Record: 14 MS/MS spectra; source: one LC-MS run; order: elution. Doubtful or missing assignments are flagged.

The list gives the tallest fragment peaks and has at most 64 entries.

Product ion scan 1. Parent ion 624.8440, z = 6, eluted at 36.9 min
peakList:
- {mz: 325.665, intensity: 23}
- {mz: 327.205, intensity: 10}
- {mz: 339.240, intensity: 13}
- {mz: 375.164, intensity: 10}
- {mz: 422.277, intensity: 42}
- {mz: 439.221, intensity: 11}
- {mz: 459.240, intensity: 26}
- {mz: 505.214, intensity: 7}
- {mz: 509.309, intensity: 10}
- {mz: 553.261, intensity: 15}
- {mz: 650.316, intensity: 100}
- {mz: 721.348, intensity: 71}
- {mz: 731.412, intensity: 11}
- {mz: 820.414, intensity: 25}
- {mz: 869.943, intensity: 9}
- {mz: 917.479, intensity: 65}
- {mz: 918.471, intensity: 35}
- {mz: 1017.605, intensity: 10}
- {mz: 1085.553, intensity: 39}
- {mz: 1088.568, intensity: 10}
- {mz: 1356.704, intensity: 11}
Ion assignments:
ion	m/z
y3+	439.221
y4+	553.261
y5+	650.316
y5++	325.665
y6+	721.348
y7+	820.414
y8+	917.479
y8++	459.240
y10+	1085.553
b7-H2O+	731.412
b20-NH3++	1088.568
a3+	327.205
internal KPL	339.240
internal PNY	375.164
internal PPVK	422.277
Leading candidate: EKPTPPVKPTAPTKPTYETEKPLKPAPVAPNYEK
Reliability: low, 60%
Also possible: another sequence or form - low, 40%

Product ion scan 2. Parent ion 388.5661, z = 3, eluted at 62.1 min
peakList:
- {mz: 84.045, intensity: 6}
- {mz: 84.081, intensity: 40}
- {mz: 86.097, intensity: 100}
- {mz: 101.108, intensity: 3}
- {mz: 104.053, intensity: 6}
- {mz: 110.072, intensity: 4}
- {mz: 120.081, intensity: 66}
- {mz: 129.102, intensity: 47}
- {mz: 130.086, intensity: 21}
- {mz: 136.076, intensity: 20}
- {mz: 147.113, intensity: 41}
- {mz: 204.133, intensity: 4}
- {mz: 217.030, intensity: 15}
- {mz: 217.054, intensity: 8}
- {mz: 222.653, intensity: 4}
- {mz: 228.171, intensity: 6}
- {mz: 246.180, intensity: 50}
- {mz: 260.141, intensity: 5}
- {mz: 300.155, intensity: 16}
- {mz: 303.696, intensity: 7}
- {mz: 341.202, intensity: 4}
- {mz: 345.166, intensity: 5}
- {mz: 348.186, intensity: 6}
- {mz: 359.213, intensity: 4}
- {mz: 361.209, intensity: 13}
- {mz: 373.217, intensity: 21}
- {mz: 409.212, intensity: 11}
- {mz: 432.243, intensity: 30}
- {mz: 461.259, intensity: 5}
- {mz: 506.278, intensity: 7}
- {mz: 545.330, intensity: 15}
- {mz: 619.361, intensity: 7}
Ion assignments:
ion	m/z
y1+	147.113
y2+	246.180
y3+	361.209
y4+	432.243
y5+	545.330
b2+	260.141
b3+	359.213
b5+	619.361
y1-H2O+	129.102
y1-NH3+	130.086
y2-H2O+	228.171
b3-H2O+	341.202
internal LAD	300.155
Imm-K-NH3	84.081
Imm-L/I	86.097
Imm-K	101.108
Imm-M	104.053
Imm-F	120.081
Leading candidate: MKVIFLADVK
Reliability: very high, 99%

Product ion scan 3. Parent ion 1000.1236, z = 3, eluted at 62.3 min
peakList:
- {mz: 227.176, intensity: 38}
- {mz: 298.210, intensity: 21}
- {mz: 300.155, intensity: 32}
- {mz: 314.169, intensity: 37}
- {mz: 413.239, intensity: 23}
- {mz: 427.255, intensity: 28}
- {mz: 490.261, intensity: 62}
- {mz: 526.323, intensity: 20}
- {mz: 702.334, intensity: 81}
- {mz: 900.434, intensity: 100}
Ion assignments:
ion	m/z
y6+	490.261
y8+	702.334
y10+	900.434
b2+	227.176
b3+	298.210
b4+	427.255
b5+	526.323
internal AEV	300.155
internal LAE	314.169
internal LAEV	413.239
Leading candidate: ILAEVVGYGSNC(+57.02)DAYHM(+15.99)TTPTPDGSGAAK
Reliability: high, 90%

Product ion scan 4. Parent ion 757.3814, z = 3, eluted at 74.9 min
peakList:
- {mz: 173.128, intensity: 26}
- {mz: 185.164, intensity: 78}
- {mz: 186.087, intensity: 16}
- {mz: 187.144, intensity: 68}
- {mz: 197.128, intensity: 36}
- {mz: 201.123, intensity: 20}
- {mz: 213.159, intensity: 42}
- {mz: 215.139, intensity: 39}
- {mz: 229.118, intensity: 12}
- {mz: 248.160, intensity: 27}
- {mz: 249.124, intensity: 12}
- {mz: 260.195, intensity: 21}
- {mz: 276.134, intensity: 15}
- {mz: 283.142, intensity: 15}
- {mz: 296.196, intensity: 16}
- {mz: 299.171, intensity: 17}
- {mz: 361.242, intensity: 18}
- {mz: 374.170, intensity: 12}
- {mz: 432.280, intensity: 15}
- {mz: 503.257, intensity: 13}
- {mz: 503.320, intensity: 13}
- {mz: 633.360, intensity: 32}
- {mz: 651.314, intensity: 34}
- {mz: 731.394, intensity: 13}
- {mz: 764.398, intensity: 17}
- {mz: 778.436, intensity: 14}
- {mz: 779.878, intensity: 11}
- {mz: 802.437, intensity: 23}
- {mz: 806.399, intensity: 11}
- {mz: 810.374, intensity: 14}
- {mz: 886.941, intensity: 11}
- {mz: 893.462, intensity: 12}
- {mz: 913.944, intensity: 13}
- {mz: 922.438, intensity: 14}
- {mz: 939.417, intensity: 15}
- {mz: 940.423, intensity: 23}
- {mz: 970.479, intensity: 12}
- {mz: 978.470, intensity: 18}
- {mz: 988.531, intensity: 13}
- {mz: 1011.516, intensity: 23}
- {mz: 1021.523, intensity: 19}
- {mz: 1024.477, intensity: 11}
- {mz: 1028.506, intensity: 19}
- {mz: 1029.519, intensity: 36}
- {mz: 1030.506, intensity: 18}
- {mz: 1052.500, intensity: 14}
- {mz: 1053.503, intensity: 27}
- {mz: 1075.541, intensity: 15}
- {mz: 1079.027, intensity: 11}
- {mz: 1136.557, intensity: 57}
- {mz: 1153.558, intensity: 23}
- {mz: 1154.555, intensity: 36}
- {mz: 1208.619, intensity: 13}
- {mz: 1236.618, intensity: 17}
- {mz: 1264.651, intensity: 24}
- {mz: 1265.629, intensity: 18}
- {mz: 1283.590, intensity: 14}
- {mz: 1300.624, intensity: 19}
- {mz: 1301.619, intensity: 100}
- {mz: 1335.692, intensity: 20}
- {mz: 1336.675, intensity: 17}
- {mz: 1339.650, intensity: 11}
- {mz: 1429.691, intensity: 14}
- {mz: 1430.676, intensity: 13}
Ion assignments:
ion	m/z
y2+	260.195
y5+	633.360
y6+	764.398
y8+	1029.519
y12+	1429.691
y13++	779.878
y15++	886.941
y19++	1079.027
b3+	299.171
y8-H2O+	1011.516
y16-NH3++	913.944
b19-H2O++	1053.503
Leading candidate: IGQQATIEGETIHQMPFEIK
Reliability: high, 90%
Another precursor seems to contribute: ITVEDTFQAKDQDFQAALTK, 3+, precursor 757.05. Ions: b2+ 215.139, y2+ 248.160, y3+ 361.242, y4+ 432.280, y7+ 778.436, y8+ 893.462, y9+ 1021.523, y10+ 1136.557, y11+ 1264.651

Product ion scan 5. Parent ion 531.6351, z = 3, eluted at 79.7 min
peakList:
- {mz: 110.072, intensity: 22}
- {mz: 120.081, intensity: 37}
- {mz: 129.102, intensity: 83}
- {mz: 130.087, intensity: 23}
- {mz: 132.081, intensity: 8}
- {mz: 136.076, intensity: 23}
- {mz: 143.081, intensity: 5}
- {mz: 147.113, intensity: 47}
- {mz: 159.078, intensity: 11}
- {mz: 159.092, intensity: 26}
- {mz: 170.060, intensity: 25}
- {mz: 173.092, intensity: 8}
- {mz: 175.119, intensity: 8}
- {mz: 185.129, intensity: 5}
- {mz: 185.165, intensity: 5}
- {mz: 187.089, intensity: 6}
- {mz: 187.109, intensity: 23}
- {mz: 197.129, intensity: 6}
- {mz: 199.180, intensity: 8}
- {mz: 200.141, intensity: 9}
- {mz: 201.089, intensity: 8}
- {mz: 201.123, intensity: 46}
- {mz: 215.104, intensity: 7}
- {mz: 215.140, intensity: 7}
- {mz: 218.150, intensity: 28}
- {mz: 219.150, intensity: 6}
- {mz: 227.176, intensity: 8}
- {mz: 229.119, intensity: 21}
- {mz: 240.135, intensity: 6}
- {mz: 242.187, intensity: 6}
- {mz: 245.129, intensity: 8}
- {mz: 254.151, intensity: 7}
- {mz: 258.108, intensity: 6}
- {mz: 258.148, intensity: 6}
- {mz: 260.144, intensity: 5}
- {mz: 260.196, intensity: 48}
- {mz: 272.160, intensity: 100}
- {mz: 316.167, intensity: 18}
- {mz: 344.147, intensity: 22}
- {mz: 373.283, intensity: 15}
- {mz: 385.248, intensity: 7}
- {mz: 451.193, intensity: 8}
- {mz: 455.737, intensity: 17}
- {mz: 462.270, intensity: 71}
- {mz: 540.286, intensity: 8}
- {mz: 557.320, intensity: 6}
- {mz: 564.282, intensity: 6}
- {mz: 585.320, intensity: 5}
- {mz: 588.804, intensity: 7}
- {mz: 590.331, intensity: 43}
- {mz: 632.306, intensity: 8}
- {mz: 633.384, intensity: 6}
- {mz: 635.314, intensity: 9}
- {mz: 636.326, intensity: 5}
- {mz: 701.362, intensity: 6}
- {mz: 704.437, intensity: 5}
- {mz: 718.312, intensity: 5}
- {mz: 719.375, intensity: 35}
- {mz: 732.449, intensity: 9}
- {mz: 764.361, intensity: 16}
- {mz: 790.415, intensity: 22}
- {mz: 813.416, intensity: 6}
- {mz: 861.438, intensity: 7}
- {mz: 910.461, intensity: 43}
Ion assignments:
ion	m/z
y1+	147.113
y2+	218.150
y4+	462.270
y6+	590.331
y7+	719.375
y8+	790.415
y9+	861.438
b2+	260.144
b5+	633.384
b6+	732.449
y1-H2O+	129.102
y1-NH3+	130.087
y2-H2O+	200.141
y2-NH3+	201.123
y7-H2O+	701.362
b11-H2O++	557.320
internal AEG	258.108
internal APF	316.167
Imm-F	120.081
Leading candidate: MKILFVAAEGAPFAK
Reliability: very high, 99%

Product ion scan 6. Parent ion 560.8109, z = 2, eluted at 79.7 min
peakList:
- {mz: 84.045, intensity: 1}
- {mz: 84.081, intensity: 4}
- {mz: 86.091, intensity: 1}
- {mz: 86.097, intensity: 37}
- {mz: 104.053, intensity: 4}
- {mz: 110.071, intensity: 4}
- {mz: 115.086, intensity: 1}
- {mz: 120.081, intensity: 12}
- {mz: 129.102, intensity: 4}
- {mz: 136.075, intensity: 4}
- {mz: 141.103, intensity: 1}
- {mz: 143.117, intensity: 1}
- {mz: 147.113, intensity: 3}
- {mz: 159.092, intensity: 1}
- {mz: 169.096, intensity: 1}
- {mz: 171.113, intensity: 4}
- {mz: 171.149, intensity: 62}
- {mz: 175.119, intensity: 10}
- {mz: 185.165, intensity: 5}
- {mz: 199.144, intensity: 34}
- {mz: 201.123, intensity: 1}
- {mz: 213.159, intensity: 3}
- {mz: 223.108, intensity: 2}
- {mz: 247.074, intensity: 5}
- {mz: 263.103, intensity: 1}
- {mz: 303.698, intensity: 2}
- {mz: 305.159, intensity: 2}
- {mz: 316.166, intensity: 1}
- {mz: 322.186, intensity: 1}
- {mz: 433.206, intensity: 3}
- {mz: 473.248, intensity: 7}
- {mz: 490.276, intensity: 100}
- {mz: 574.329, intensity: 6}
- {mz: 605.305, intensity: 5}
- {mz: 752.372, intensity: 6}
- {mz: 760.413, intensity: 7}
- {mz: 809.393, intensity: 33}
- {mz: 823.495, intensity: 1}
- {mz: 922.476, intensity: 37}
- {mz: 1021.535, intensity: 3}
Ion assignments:
ion	m/z
y1+	175.119
y2+	322.186
y4+	490.276
y5+	605.305
y6+	752.372
y7+	809.393
y8+	922.476
b2+	199.144
y2-NH3+	305.159
y4-NH3+	473.248
a2+	171.149
internal PA-CO	141.103
internal LG-CO	143.117
internal PA	169.096
internal LG	171.113
internal VL-CO	185.165
internal VL	213.159
internal FD	263.103
internal PAF	316.166
internal LGFD	433.206
Imm-L/I	86.097
Imm-F	120.081
Leading candidate: VVLGFDPAFR
Reliability: very high, 99%

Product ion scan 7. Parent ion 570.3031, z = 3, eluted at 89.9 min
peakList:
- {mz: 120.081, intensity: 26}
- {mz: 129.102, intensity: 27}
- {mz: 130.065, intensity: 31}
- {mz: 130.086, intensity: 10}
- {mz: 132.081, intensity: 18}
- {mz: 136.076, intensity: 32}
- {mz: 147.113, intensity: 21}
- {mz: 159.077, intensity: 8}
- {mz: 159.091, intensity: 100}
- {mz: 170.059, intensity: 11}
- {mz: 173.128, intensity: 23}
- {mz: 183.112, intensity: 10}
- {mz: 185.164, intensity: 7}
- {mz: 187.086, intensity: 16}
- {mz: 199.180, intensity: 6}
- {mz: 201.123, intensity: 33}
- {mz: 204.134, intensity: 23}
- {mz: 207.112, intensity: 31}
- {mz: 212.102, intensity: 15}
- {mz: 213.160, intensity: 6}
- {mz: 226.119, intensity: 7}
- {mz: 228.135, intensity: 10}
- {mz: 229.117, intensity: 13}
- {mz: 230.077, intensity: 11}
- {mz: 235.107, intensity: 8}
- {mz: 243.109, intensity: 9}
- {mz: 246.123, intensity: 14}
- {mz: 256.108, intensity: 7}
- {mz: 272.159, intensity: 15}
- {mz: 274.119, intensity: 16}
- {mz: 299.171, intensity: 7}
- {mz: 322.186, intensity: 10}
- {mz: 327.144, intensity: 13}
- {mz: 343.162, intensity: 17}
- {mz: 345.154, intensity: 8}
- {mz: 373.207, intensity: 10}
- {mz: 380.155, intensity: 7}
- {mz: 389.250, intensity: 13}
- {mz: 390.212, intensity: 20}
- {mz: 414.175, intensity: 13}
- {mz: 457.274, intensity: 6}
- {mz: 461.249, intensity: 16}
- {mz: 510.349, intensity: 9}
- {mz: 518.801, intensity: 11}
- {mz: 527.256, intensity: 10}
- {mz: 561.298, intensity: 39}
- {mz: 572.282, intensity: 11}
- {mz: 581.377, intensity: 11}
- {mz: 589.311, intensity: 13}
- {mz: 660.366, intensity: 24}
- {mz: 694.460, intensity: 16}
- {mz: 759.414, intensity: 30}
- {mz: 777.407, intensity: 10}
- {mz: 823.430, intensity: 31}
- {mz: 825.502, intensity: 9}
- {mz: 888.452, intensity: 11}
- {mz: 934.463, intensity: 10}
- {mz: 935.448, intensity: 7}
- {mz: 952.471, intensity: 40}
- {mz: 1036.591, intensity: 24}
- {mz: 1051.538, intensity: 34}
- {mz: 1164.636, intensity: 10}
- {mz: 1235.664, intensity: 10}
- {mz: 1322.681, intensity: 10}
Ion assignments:
ion	m/z
y1+	147.113
y3+	389.250
y5+	561.298
y6+	660.366
y7+	823.430
y8+	952.471
y9+	1051.538
y11+	1235.664
y12+	1322.681
b2+	201.123
y1-H2O+	129.102
y1-NH3+	130.086
y8-H2O+	934.463
y8-NH3+	935.448
b2-H2O+	183.112
b5-H2O+	527.256
a2+	173.128
internal SA	159.077
internal LV-CO	185.164
internal LV	213.160
internal VE	229.117
internal DN	230.077
internal SW-CO	246.123
internal SW-H2O	256.108
internal SAL	272.159
internal SW	274.119
internal WSA-H2O	327.144
internal WSA	345.154
Imm-Y	136.076
Imm-W	159.091
Leading candidate: LSWSALVEYVGDNKK
Reliability: very high, 99%
Another precursor seems to contribute: SFNQSAWEGLQAWGK, 3+, precursor 570.27. Ions: y2+ 204.134, b2+ 235.107, y3+ 390.212, y4+ 461.249, y5+ 589.311, y7+ 759.414, y8+ 888.452

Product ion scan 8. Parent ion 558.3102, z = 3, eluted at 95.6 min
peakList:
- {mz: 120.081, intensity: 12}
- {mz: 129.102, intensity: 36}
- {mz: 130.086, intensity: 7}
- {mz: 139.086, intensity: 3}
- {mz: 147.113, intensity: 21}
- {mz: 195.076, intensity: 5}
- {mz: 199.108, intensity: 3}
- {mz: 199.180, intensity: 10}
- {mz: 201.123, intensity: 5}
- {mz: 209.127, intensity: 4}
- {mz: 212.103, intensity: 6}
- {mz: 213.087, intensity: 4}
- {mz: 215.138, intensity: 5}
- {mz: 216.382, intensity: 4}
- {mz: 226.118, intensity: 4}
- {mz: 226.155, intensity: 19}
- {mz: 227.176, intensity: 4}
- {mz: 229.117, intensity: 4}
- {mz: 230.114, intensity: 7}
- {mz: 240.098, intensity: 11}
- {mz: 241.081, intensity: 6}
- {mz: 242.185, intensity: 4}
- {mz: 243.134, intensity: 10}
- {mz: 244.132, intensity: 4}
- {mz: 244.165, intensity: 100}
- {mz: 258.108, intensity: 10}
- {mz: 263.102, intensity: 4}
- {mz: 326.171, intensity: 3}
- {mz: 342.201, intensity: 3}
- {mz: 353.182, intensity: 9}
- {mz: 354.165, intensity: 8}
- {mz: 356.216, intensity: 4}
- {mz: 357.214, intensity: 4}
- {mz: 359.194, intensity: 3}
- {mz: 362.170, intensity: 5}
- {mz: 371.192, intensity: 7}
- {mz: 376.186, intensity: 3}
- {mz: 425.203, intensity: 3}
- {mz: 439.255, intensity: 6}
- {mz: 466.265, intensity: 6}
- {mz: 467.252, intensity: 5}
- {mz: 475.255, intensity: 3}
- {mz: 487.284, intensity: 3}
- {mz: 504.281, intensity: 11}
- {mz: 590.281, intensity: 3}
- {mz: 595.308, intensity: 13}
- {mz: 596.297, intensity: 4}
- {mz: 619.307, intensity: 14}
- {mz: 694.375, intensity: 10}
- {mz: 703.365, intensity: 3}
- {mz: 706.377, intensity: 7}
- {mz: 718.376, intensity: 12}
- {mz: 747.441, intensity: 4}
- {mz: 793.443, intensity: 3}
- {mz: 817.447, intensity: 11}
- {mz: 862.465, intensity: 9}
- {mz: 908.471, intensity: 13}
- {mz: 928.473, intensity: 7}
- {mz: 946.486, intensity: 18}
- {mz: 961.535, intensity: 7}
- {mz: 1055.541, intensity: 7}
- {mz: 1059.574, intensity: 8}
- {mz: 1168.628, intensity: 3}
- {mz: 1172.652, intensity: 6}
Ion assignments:
ion	m/z
y1+	147.113
y2+	244.165
y3+	359.194
y4+	487.284
y6+	747.441
y7+	862.465
y8+	961.535
b2+	258.108
b3+	371.192
y1-H2O+	129.102
y1-NH3+	130.086
y2-H2O+	226.155
b2-H2O+	240.098
b2-NH3+	241.081
b3-H2O+	353.182
b3-NH3+	354.165
b4-H2O+	466.265
b4-NH3+	467.252
b5-H2O+	595.308
b5-NH3+	596.297
b6-H2O+	694.375
b7-H2O+	793.443
b8-H2O+	908.471
b9-H2O+	1055.541
b10-H2O+	1168.628
b12-H2O++	706.377
a2+	230.114
internal LI-CO	199.180
internal EV-CO	201.123
internal DP	213.087
internal EL-CO	215.138
internal LI	227.176
internal EV	229.117
internal LK	242.185
internal EL	243.134
internal DF	263.102
internal IEV	342.201
internal ELI	356.216
internal LKD	357.214
internal VDF	362.170
internal DFL	376.186
internal VDFL	475.255
internal DFLK	504.281
Imm-F	120.081
Leading candidate: QELIEVVDFLKDPK
Reliability: very high, 99%

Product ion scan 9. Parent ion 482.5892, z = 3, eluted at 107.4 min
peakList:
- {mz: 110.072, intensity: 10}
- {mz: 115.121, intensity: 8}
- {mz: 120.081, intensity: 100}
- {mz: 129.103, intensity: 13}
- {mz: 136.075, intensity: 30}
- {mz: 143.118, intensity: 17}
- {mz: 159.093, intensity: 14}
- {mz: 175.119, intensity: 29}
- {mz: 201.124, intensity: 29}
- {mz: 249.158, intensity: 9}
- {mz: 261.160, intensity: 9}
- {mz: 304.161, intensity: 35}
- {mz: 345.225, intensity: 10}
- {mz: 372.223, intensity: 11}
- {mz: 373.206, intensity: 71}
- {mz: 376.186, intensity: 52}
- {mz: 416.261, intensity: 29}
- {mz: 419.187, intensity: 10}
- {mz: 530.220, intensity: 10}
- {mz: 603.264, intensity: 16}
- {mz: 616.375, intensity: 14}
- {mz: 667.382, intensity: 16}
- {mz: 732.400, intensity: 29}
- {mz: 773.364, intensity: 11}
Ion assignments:
ion	m/z
y3+	373.206
y5+	603.264
y7+	773.364
b2+	261.160
b3+	376.186
y1-H2O+	129.103
Imm-F	120.081
Leading candidate: FLDLLAGIDDPEK
Reliability: high, 90%

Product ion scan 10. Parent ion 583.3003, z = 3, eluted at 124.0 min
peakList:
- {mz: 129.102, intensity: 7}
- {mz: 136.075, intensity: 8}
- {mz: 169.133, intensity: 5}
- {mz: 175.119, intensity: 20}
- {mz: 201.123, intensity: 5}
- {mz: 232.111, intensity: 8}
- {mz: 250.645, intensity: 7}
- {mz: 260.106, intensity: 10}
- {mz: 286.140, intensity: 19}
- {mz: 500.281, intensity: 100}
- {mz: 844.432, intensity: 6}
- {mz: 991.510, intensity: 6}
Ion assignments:
ion	m/z
y1+	175.119
y4+	500.281
y4++	250.645
y7+	844.432
y8+	991.510
b3+	286.140
internal VC(+57.02)-CO	232.111
internal VC(+57.02)	260.106
Leading candidate: GDLLVC(+57.02)VFNMVPVER
Reliability: high, 90%

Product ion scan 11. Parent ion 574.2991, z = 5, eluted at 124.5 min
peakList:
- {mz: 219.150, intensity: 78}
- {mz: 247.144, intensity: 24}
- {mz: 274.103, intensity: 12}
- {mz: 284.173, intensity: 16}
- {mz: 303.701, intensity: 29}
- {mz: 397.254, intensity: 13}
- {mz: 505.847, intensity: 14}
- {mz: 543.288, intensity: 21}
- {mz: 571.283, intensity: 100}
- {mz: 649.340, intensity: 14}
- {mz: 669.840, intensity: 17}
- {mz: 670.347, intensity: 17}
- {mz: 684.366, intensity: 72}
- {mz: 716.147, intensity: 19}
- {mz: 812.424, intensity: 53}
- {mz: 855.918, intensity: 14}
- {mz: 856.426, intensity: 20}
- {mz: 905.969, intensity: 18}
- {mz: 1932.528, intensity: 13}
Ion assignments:
ion	m/z
y2+	284.173
y3+	397.254
y5+	649.340
y11++	669.840
y15++	855.918
b5+	571.283
b6+	684.366
b7+	812.424
a5+	543.288
internal VF-CO	219.150
internal VF	247.144
internal DSA	274.103
y11++ isotope	670.347
y15++ isotope	856.426
Leading candidate: DREGLLQVFVDSAVADFDKLHDLHK
Reliability: high, 90%

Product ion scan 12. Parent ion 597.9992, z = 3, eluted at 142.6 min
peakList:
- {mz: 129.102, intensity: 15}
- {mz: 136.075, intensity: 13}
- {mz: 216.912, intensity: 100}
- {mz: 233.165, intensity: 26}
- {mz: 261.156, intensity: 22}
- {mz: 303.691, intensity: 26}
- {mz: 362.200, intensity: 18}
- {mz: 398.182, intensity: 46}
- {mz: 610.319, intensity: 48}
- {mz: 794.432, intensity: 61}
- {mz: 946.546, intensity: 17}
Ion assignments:
ion	m/z
y3+	362.200
y5+	610.319
y7+	794.432
b2+	261.156
y1-H2O+	129.102
a2+	233.165
internal NPW	398.182
Leading candidate: FINPWNILAITFTNK
Reliability: high, 90%

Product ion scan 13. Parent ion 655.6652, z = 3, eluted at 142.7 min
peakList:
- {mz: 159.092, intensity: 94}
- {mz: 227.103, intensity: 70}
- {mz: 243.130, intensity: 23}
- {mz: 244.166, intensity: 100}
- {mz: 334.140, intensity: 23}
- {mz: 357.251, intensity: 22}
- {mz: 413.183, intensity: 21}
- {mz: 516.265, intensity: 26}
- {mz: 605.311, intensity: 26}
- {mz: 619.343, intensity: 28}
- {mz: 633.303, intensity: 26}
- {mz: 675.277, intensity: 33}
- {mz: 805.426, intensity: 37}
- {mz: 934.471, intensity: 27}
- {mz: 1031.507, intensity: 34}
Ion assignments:
ion	m/z
y2+	244.166
y3+	357.251
y5+	619.343
y6+	805.426
y8++	516.265
b5+	633.303
b8+	934.471
b9+	1031.507
a5+	605.311
internal PE	227.103
internal GFE	334.140
internal PEW	413.183
internal PEWFD	675.277
Imm-W	159.092
Leading candidate: WGFELLTSPEWFDLPK
Reliability: high, 90%

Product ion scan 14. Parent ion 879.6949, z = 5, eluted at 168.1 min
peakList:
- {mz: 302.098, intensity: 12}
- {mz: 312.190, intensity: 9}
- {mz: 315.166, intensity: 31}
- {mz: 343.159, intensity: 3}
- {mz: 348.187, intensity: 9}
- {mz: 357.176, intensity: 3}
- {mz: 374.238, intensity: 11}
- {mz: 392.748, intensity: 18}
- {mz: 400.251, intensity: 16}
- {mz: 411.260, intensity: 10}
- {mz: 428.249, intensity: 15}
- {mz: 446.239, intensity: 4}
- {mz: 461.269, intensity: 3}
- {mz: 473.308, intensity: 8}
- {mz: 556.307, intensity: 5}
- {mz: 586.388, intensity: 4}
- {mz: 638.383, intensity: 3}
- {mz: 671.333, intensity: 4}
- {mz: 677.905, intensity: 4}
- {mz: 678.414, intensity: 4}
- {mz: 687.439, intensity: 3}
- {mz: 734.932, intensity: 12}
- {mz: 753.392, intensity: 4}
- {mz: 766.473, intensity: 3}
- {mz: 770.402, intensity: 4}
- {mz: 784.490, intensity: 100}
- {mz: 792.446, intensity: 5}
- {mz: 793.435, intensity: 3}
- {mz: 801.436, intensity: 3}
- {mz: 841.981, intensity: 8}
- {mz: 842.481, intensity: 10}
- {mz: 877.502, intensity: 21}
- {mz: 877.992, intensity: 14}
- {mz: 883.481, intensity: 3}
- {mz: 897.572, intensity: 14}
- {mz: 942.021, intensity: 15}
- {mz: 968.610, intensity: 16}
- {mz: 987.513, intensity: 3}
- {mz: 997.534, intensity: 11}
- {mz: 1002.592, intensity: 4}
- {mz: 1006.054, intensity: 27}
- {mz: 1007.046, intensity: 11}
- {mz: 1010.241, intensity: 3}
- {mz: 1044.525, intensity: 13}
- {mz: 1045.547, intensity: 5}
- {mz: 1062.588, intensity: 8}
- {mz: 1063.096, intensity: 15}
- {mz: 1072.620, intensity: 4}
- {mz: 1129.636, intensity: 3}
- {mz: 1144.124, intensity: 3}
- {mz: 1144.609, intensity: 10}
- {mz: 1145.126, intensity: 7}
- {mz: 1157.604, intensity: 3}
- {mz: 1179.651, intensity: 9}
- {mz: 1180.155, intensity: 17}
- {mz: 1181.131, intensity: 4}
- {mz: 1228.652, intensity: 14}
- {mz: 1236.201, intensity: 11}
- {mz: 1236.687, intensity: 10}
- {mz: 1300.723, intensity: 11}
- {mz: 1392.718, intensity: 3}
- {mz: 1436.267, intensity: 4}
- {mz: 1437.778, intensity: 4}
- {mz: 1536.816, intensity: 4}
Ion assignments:
ion	m/z
y3+	374.238
y4+	473.308
y5+	586.388
y6+	687.439
y7+	784.490
y7++	392.748
y8+	897.572
y9+	968.610
y22+++	792.446
b3+	315.166
b4+	428.249
b5+	556.307
b6+	671.333
b7+	770.402
b8+	883.481
b34+++	1236.687
y7-H2O+	766.473
y22-NH3++	1179.651
y23-H2O++	1236.201
a4+	400.251
internal ADD	302.098
internal LPT	312.190
internal QDV	343.159
internal IQD	357.176
internal PTLV	411.260
internal PTLVLN	638.383
y22-NH3++ isotope	1180.155
Leading candidate: ISNIQDVLPLLEEVLKTNRPLLIIADDVDGEALPTLVLNK
Reliability: high, 90%
Another precursor seems to contribute: AVAGFLLENEIAYIQEAVDNPVRPFIAILGGSK, 4+, precursor 879.48. Ions: y4+ 348.187, b5+ 446.239, y5+ 461.269, y10+ 1002.592, b10+ 1044.525, b12+ 1228.652

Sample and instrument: Organism: Streptococcus mutans serotype C. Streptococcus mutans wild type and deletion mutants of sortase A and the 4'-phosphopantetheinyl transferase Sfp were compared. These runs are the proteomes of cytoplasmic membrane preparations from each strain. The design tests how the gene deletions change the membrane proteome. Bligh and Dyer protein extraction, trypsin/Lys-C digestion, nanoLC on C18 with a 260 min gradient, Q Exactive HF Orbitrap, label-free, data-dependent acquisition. Experimental condition: material: cytoplasmic membrane; medium: Terleckyj defined medium; genotype: srtA deletion. Protein digestion was performed with trypsin. Data acquired on Q Exactive HF.